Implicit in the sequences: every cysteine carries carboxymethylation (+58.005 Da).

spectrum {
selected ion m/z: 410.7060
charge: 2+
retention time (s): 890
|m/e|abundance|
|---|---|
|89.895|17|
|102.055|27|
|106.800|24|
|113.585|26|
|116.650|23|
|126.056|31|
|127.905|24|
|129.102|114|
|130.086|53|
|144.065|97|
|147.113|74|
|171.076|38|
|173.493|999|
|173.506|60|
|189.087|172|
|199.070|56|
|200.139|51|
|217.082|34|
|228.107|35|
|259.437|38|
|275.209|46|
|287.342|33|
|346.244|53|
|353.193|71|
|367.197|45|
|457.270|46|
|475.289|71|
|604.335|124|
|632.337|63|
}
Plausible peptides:
#1 DTEEAKK - high, 99%
Elemental formula: C33H57N9O15; Calculated mass: 819.3974 Da; Precursor mass error: +0.0 ppm; Intensity explained: 37%; Bonds covered: 6 of 6; Measured neutral mass: 819.397 Da
Labelled peaks: immonium E 102.055; y1-H2O+ 129.102; y1-NH3+ 130.086; y1+ 147.113; a2+ 189.087; b2-H2O+ 199.070; b2+ 217.082; y2+ 275.209; y3+ 346.244; y6++ 353.193; y4-H2O+ 457.270; y4+ 475.289; y5+ 604.335

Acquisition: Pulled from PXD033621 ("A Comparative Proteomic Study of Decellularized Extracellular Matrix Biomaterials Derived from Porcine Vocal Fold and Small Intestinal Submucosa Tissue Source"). Derived from Sus scrofa. Conditions of this sample: material: vocal fold; treatment: native (not decellularized). Digestion was done with trypsin. The instrument used was Orbitrap Fusion.